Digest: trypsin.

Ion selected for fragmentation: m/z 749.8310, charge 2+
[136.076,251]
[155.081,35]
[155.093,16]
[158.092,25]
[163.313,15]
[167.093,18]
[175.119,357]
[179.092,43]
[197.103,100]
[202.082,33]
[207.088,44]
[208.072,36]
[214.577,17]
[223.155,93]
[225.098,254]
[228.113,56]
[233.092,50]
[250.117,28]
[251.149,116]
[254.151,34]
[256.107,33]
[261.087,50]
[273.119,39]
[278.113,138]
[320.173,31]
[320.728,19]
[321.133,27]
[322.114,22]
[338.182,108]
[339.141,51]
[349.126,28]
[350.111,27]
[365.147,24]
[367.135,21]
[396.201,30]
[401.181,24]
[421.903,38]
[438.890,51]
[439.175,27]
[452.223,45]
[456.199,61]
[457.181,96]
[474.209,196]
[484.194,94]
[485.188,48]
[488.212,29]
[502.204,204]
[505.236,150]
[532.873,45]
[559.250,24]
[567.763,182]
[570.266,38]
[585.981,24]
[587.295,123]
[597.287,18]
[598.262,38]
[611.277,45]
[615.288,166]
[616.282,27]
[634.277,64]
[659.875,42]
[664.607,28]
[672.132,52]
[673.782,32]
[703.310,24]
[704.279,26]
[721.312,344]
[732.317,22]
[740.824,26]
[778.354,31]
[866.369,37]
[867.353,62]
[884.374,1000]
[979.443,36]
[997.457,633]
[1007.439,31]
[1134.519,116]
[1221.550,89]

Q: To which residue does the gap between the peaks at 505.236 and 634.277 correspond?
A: Observed 129.041, residue mass 129.043, matched to glutamate (E).

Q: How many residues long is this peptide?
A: 12 residues.

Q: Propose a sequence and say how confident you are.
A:
1. YNSHLYSESQDR 0.99

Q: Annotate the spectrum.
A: imm(Y) (136.076) | y1-17 (158.092) | y1 (175.119) | int SH-28 (197.103) | int NS (202.082) | int SH-18 (207.088) | int HL-28 (223.155) | int SH (225.098) | a2 (250.117) | int HL (251.149) | b2-17 (261.087) | y2-17 (273.119) | b2 (278.113) | int SHL-18 (320.173) | int NSH-18 (321.133) | int SHL (338.182) | int NSH (339.141) | b3 (365.147) | y3-17 (401.181) | int NSHL (452.223) | a4 (474.209) | b4-18 (484.194) | y4-17 (488.212) | b4 (502.204) | y4 (505.236) | y9-17(2+) (559.250) | y9(2+) (567.763) | a5 (587.295) | b5-17 (598.262) | y10(2+) (611.277) | b5 (615.288) | y5 (634.277) | y6-17 (704.279) | y6 (721.312) | precursor-18(2+) (740.824) | b6 (778.354) | y7-18 (866.369) | y7-17 (867.353) | y7 (884.374) | y8-18 (979.443) | y8 (997.457) | y9 (1134.519) | y10 (1221.550)

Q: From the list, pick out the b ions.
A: b2, b3, b4, b5 and b6.

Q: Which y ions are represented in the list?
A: y1, y4, y5, y6, y7, y8, y9 and y10.

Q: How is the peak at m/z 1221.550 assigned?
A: The identity of the m/z 1221.550 peak is y10: the last 10 residues (SHLYSESQDR), charge 1+.